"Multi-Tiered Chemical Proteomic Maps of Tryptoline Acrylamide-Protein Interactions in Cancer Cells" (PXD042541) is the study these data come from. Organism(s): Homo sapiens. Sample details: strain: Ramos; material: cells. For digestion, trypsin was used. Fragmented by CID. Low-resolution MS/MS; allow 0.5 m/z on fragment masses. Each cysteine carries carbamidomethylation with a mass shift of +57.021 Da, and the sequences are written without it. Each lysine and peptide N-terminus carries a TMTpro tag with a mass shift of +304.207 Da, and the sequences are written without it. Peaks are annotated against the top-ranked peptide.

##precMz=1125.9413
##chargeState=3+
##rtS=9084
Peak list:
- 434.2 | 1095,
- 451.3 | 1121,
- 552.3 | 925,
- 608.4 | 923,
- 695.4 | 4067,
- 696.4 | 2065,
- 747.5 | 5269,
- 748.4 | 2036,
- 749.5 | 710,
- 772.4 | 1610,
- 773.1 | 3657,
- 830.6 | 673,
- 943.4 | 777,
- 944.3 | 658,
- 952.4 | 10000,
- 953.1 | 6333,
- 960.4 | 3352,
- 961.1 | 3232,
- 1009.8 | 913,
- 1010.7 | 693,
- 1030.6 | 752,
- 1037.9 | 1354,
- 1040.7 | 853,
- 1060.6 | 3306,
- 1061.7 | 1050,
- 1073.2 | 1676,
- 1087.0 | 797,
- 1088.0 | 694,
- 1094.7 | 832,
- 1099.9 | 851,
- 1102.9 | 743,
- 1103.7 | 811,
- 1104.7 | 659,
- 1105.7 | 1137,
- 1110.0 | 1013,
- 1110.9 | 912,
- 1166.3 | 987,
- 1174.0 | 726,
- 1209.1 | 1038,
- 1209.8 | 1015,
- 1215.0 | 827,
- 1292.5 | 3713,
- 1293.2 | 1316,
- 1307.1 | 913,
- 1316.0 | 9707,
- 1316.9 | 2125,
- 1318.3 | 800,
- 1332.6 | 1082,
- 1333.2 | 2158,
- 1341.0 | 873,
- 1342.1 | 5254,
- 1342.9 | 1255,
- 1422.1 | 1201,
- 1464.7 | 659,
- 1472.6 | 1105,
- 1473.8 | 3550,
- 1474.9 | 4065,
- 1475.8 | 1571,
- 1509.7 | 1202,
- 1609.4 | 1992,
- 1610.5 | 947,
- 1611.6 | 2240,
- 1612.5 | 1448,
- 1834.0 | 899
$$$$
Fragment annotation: 451.3 -> y1 | 695.4 -> y3 | 1215.0 -> y5 | 952.4 -> y11 2+ | 1009.8 -> y12 2+ | 1110.0 -> y14 2+ | 1174.0 -> y15 2+ | 434.2 -> b1 | 747.5 -> b4 | 1030.6 -> b6 | 1473.8 -> b10 | 960.4 -> b14 2+ | 943.4 -> y11-H2O 2+ | 696.4 -> y3 iso1 | 748.4 -> b4 iso1 | 1474.9 -> b10 iso1
What it could be:
#1 ETPDPWQSLDPFDSLESKPFK (prob. 99%)
Modifications: only the fixed ones; Monoisotopic mass: 3374.7856 Da; Error: +4.9 ppm; Organism: Homo sapiens; Residues whose order the peaks leave open: T2-D4, P5-W6, S8-L9, P11-S14, L15-E16, S17-K18, P19-F20